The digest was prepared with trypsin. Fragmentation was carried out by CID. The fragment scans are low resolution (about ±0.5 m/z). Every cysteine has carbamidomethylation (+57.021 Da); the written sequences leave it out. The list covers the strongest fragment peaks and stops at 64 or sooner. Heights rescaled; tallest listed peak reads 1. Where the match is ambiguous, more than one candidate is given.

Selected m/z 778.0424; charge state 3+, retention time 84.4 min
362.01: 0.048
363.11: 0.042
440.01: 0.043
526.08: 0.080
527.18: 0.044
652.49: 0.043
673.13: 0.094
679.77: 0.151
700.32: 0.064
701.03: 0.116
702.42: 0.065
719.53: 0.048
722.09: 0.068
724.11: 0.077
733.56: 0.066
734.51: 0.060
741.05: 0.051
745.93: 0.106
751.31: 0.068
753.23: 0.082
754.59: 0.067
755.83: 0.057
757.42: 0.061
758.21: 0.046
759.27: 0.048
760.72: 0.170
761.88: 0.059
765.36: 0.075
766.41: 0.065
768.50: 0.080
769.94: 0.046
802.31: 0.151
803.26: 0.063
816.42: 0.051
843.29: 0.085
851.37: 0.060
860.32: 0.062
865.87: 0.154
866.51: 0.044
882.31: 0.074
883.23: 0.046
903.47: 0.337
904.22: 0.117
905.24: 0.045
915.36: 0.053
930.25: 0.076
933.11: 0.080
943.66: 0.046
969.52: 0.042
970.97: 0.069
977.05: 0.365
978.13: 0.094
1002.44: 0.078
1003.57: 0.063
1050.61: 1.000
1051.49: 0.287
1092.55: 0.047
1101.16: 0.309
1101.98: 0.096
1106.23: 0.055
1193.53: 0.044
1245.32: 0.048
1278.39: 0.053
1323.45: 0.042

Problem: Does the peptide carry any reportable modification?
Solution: The answer is no.

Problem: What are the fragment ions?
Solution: 702.42 [y6] | 802.31 [y14++] | 865.87 [b15++] | 903.47 [y16++] | 915.36 [b8] | 977.05 [y17++] | 1050.61 [y18++] | 1101.16 [y19++]

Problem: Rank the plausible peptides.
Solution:
1) MTFFSDGELVFKDIVEDPDK	0.99

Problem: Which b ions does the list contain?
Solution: b8 and b15.

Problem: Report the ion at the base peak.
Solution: The peak at m/z 1050.61 belongs to y18++, i.e. the last 18 residues (FFSDGELVFKDIVEDPDK), charge 2+.

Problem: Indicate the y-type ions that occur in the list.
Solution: y6, y14, y16, y17, y18 and y19.